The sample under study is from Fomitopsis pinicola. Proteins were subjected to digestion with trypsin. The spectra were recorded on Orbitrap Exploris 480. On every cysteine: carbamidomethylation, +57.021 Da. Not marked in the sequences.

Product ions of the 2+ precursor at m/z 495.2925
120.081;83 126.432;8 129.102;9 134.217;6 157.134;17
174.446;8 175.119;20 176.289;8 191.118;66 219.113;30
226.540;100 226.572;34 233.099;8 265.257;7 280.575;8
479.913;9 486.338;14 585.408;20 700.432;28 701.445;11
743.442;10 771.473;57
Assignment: AFADVLVVR 0.99
Mods: none
Calculated monoisotopic mass: 988.5706 Da
Mass error: -0.1 ppm
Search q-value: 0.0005
Measured neutral mass: 988.570 Da
What each peak is:
  120.081 imm. F
  191.118 a(2)
  771.473 y(7)
  219.113 b(2)
  700.432 y(6)
  585.408 y(5)
  175.119 y(1)
  486.338 y(4)